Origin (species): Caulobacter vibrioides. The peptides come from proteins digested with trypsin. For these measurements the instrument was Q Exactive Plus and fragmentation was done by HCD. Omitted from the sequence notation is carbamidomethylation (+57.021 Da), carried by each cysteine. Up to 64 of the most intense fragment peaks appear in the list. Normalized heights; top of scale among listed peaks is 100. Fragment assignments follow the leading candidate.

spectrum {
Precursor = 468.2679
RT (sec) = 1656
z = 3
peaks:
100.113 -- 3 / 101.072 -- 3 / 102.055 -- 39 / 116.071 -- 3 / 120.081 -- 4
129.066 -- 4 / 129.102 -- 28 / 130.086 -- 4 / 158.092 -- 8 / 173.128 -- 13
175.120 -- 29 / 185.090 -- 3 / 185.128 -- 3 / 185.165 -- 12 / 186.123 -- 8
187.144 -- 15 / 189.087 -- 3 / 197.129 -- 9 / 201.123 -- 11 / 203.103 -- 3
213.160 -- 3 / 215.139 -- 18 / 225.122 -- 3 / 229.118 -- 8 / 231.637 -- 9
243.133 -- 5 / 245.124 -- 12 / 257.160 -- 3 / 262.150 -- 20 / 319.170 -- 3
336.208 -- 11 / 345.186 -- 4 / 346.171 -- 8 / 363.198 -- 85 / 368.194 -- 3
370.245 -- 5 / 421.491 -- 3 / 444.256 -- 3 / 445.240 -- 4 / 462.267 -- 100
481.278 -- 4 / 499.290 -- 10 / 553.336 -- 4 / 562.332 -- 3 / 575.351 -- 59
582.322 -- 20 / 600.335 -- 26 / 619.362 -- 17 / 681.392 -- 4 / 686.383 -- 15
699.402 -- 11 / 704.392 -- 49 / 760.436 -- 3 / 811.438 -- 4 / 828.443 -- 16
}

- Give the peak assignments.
  101.072 = a2; 102.055 = Imm-E; 120.081 = b3-H2O 2+; 129.066 = b2; 158.092 = y1-NH3; 173.128 = internal TV-CO; 175.120 = y1; 185.165 = internal IV-CO; 186.123 = internal GK; 189.087 = internal TS; 201.123 = internal TV; 213.160 = internal IV; 215.139 = internal LE-CO; 225.122 = internal LE-H2O; 229.118 = internal VE; 231.637 = y4 2+; 243.133 = internal LE; 245.124 = y2-NH3; 257.160 = b3; 262.150 = y2; 345.186 = y3-H2O; 346.171 = y3-NH3; 363.198 = y3; 370.245 = b4; 444.256 = y4-H2O; 445.240 = y4-NH3; 462.267 = y4; 481.278 = b5-H2O; 499.290 = b5; 575.351 = y5; 582.322 = b6-H2O; 600.335 = b6; 681.392 = b7-H2O; 686.383 = y6-H2O; 699.402 = b7; 704.392 = y6; 828.443 = b8

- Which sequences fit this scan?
  AGKLETVEIVTSR, probability 99%

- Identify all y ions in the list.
  y1, y2, y3, y4, y5 and y6.

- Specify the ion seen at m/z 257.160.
  Assignment for m/z 257.160: b3, i.e. the first 3 residues (AGK), charge 1+.